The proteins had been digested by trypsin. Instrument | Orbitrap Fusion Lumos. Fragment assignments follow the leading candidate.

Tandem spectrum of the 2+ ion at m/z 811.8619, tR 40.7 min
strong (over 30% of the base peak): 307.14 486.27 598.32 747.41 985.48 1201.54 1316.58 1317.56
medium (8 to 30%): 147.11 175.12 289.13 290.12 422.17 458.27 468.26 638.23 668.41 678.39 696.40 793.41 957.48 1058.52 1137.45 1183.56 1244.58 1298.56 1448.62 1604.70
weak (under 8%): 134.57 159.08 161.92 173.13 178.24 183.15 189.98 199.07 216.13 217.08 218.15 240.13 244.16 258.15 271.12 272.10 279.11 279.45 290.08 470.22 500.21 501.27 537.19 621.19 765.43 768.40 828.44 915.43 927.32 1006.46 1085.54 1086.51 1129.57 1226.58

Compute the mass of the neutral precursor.
1621.709 Da, calculated as (m/z − 1.00728) × 2.

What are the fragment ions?
- 147.11: y1
- 307.14: y2
- 422.17: y3
- 537.19: y4
- 927.32: y7
- 1137.45: y9
- 217.08: b2
- 486.27: b4
- 696.40: b6
- 985.48: b8
- 1086.51: b9
- 1201.54: b10
- 1316.58: b11
- 289.13: y2-H2O
- 290.12: y2-NH3
- 199.07: b2-H2O
- 468.26: b4-H2O
- 678.39: b6-H2O
- 1298.56: b11-H2O
- 458.27: a4
- 668.41: a6
- 957.48: a8
- 290.08: int(C[Carbamidomethyl]E)
- 500.21: int(PIC[Carbamidomethyl]E)

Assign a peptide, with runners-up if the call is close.
ESIRPIC[Carbamidomethyl]ETDDC[Carbamidomethyl]K
Confidence: secure, 99%

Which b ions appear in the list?
b2, b4, b6, b8, b9, b10 and b11.

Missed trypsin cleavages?
None were missed.